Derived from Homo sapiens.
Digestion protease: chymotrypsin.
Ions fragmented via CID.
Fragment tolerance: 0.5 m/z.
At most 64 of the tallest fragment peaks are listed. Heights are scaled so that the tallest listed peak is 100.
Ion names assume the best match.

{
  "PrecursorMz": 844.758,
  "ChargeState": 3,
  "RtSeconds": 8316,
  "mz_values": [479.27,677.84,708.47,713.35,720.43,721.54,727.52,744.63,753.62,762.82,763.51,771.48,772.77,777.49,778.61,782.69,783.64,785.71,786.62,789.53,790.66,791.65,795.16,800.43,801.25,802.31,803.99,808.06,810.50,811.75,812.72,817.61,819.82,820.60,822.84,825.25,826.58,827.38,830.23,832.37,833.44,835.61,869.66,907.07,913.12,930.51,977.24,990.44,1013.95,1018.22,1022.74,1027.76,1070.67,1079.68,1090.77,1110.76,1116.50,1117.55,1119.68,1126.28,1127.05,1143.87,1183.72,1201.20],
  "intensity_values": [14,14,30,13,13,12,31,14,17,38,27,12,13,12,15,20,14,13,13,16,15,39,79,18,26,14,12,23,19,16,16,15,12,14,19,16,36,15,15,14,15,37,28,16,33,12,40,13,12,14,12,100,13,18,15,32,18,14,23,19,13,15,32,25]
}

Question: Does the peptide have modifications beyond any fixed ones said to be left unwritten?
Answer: No reportable modification.

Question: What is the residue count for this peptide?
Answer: Residues: 25.

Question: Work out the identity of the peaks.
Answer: 479.27 (y4), 708.47 (y6), 1079.68 (y11), 677.84 (b13²⁺), 727.52 (b14²⁺), 762.82 (b15²⁺), 791.65 (b16²⁺), 913.12 (b19²⁺), 977.24 (b20²⁺), 1027.76 (b21²⁺), 1119.68 (b23²⁺), 1201.20 (b24²⁺), 777.49 (y7-H2O), 1110.76 (b23-H2O²⁺), 869.66 (b18²⁺ or b8)

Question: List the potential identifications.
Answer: DIARQVADEGDALVAGGVSQTPSYL - 99%